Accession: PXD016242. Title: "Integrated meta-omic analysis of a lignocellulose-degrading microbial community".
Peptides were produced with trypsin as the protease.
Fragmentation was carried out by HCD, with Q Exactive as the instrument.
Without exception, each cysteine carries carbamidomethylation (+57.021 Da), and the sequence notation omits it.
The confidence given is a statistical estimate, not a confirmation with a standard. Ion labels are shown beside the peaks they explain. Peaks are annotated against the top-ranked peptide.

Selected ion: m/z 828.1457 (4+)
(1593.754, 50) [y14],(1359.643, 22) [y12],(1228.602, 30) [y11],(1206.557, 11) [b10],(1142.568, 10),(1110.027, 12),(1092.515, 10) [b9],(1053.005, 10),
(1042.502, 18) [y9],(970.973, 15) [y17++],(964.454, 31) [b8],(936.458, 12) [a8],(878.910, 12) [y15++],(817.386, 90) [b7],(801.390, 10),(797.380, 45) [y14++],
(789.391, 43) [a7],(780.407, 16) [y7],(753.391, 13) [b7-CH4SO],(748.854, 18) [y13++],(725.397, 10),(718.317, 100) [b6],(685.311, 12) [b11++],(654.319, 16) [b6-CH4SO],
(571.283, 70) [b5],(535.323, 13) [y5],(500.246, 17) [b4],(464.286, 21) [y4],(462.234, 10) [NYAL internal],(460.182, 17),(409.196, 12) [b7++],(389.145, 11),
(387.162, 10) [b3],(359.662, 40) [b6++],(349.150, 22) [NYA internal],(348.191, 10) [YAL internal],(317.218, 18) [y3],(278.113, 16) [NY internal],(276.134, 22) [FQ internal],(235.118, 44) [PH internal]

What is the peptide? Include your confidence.
DRDIAM(ox)VFQNYALYPHMSVFDNMAFGLK
Confidence: 0.99
Lower-ranked matches: none close

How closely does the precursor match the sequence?
The m/z calculates to 828.1437, so the error is +2.4 ppm.